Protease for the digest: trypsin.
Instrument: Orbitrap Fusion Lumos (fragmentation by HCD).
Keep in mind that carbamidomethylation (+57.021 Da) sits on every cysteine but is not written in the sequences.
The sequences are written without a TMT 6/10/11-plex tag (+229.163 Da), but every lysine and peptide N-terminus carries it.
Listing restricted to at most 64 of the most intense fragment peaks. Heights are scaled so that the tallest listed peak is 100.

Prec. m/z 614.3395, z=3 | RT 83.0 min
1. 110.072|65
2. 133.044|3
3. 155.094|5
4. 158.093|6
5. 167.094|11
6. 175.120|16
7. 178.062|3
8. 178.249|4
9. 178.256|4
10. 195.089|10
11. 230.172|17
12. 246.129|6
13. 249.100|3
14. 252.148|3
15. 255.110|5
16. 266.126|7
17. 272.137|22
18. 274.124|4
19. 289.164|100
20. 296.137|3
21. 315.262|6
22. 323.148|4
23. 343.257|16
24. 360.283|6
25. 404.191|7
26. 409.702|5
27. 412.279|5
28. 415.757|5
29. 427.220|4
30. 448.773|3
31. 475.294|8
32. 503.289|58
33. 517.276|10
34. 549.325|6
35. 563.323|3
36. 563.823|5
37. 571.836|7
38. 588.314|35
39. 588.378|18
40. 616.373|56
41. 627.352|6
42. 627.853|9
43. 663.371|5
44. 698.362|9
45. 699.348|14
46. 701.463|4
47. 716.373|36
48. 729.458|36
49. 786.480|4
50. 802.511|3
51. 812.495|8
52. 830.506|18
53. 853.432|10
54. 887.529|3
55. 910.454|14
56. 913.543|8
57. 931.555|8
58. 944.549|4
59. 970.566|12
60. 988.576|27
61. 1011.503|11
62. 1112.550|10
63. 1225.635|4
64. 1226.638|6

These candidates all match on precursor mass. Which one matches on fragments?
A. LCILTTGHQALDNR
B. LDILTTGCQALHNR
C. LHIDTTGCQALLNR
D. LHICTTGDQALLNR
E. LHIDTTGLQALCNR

Answer A: LCILTTGHQALDNR. Matching the b and y ions to the spectrum gives 21 for A, 3 for B, 3 for C, 3 for D and 3 for E.

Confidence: 0.99
Annotated peaks:
* 175.120 = y1
* 289.164 = y2
* 404.191 = y3
* 517.276 = y4
* 588.314 = y5
* 716.373 = y6
* 853.432 = y7
* 427.220 = y7(2+)
* 910.454 = y8
* 1011.503 = y9
* 1112.550 = y10
* 1225.635 = y11
* 343.257 = b1
* 503.289 = b2
* 616.373 = b3
* 729.458 = b4
* 830.506 = b5
* 931.555 = b6
* 988.576 = b7
* 563.323 = b8(2+)
* 627.352 = b9(2+)
* 158.093 = y1-17
* 272.137 = y2-17
* 698.362 = y6-18
* 699.348 = y6-17
* 812.495 = b5-18
* 913.543 = b6-18
* 970.566 = b7-18
* 315.262 = a1
* 475.294 = a2
* 588.378 = a3
* 701.463 = a4
* 802.511 = a5
* 167.094 = int. GH-28
* 195.089 = int. GH
* 246.129 = int. CI-28
* 266.126 = int. HQ
* 274.124 = int. CI
* 296.137 = int. TGH
* 323.148 = int. GHQ
* 110.072 = H immonium
* 133.044 = C(cam) immonium
* 230.172 = whole tag
* 563.823 = b8(2+) iso1
* 627.853 = b9(2+) iso1
* 1226.638 = y11 iso1